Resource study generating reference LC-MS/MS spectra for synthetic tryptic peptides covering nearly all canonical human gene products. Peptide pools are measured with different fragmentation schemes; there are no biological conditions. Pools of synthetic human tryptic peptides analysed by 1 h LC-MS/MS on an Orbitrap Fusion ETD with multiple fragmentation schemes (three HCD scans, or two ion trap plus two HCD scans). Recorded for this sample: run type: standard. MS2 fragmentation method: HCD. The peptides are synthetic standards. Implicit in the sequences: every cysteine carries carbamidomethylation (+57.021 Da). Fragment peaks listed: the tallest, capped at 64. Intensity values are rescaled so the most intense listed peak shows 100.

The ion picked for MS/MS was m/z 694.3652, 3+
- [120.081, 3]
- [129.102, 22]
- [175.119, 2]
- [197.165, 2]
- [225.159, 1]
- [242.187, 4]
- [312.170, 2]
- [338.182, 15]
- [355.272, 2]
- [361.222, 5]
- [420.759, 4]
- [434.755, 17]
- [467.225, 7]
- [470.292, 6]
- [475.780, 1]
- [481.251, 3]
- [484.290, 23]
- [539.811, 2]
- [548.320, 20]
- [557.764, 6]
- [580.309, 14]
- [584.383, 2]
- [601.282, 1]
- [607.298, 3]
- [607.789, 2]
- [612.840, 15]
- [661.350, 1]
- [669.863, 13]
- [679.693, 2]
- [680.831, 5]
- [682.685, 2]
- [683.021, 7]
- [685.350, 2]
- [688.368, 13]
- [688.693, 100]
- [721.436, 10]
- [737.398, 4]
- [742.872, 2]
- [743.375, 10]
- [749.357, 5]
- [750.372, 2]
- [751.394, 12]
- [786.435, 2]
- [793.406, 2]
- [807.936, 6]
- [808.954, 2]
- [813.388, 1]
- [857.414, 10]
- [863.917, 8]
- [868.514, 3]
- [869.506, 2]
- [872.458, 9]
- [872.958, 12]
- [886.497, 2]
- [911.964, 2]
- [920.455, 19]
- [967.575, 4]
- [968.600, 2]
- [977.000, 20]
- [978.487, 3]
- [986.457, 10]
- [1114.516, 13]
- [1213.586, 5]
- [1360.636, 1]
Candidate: KLLTQHFVQENYLEYR (very strong)
Elemental formula: C96H145N25O27; Precursor error: -0.2 ppm; Explained intensity: 84%; Cleavages seen: 15 of 15
Ions assigned:
parent-NH3+++ 688.69
b8++ 484.29
b9++ 548.32
y15++ 977.00
y14++ 920.46
b7++ 434.76
b10++ 612.84
y2+ 338.18
y4+ 580.31
b11++ 669.86
parent-H2O+++ 688.37
y8+ 1114.52
b12++ 751.39
b14++ iso1 872.96
y7+ 986.46
y5+ 743.38
y6+ 857.41
b6+ 721.44
b14++ 872.46
y13++ 863.92
y3+ 467.23
y8++ 557.76
b13++ 807.94
y9+ 1213.59
y11++ 749.36
y10++ 680.83
b6++ 361.22
b8+ 967.58
b2+ 242.19
y9++ 607.30
imm(F) 120.08
b3+ 355.27
y1+ 175.12
b9-NH3++ 539.81
b5+ 584.38
y12++ 813.39
b8-NH3++ 475.78
b2-NH3+ 225.16
b11-NH3++ 661.35